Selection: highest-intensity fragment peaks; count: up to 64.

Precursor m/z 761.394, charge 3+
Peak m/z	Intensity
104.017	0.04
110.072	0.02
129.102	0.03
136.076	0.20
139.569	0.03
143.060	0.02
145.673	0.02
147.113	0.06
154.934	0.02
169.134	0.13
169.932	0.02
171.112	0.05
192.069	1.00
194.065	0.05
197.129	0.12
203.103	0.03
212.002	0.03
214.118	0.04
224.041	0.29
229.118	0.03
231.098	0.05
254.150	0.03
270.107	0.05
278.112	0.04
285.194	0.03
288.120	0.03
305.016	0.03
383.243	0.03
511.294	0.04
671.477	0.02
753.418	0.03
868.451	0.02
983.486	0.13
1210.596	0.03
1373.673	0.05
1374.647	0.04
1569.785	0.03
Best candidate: IGTEVGGVPVYNLDDLEQHVK [confident]
Modifications: none
Cleavages seen: 10 of 20
Protein: Redox-sensing transcriptional repressor Rex (rex, O05521)
Organism: Bacillus subtilis
Observed mass: 2281.160 Da
Order not fixed by the main ion series: I1-G2, T3-V8, P9-V10, N12-L13, L16-E17, H19-V20
Ions assigned: 110.072 = immonium H | 129.102 = y1-H2O | 136.076 = immonium Y | 147.113 = y1 | 171.112 = b2 | 214.118 = internal-VGG | 254.150 = b3-H2O | 270.107 = internal-GTE-H2O | 288.120 = internal-GTE | 383.243 = y3 | 511.294 = y4 | 753.418 = y6 | 868.451 = y7 | 983.486 = y8 | 1210.596 = y10 | 1373.673 = y11 | 1569.785 = y13

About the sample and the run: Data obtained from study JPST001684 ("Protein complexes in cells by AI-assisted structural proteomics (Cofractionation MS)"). In terms of species, the sample is from Bacillus subtilis subsp. subtilis str. 168. Sample conditions: strain: 168. Enzyme used for proteolysis: trypsin. The experiment used Q Exactive as its mass spectrometer.